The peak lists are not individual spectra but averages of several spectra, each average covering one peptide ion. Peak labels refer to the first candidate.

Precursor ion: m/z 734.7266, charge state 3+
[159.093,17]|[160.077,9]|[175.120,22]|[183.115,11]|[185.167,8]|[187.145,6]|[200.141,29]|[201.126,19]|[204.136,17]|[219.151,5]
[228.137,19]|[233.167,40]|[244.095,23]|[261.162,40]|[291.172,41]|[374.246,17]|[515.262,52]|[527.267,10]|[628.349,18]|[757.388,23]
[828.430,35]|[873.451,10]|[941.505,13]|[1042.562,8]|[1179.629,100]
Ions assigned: 175.12 is y(1) +R, 515.26 is y(4) +PQD, 628.35 is y(5) +L, 757.39 is y(6) +E, 828.43 is y(7) +A, 941.51 is y(8) +L, 1042.56 is y(9) +T, 261.16 is b(2) +FI, 374.25 is b(3) +L, 233.17 is a(2), 183.12 is LS-H2O internal, 201.13 is LS internal, 244.10 is QD internal
Likeliest peptide: FILVADELSATTLAELPQDR 0.90
Modified residues: none | Share of listed intensity explained: 54% | Backbone bonds with an ion: 9 of 19 | Source protein: Phosphoenolpyruvate-dependent phosphotransferase system (ptsP, P37177) | Location: 323-342 | Species: Escherichia coli | Residues whose order the peaks leave open: F1-I2, V4-T11, P17-D19

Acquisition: The sample comes from Escherichia coli. The data were collected using HCD fragmentation.